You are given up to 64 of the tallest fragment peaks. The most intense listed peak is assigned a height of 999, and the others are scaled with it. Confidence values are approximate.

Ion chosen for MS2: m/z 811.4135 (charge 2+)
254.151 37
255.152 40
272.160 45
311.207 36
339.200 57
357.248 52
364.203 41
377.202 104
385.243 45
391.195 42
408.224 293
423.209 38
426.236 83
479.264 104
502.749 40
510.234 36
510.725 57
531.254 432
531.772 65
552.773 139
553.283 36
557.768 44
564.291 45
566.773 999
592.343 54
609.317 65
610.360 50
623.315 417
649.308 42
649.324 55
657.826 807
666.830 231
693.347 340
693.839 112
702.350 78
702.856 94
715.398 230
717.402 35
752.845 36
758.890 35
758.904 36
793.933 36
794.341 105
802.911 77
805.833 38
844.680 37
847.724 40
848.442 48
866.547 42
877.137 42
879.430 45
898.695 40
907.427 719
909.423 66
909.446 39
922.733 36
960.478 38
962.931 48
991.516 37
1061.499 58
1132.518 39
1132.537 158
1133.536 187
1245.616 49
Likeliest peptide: NAAGHLDDLPGALSALS
Probability: 99%
Also possible: none
Modifications: none; Chemical formula: C69H112N20O25; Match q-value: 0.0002; Residues the ladder does not order: N1-L6
Fragment annotation: 272.160 (y3-H2O+) | 339.200 (int. LPGA) | 377.202 (y4+) | 385.243 (int. LSAL) | 426.236 (int. PGALS) | 502.749 (b10++) | 531.254 (b11++) | 557.768 (b12-H2O++) | 564.291 (b6+) | 566.773 (b12++) | 623.315 (b13++) | 657.826 (b14-H2O++) | 666.830 (b14++) | 693.347 (b15-H2O++) | 693.839 (b15-NH3++) | 702.350 (b15++) | 702.856 (b15++ iso1) | 715.398 (y8+) | 758.890 (b16++) | 794.341 (b8+) | 879.430 (a9+) | 907.427 (b9+) | 1061.499 (b11+) | 1132.537 (b12+) | 1133.536 (b12+ iso1) | 1245.616 (b13+)

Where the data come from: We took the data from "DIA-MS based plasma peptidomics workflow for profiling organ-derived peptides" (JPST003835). organism=Mus musculus. The sample: material: kidney; extract: endogenous peptide extract. The experiment did not involve protease digestion of the sample. MS used: timsTOF HT.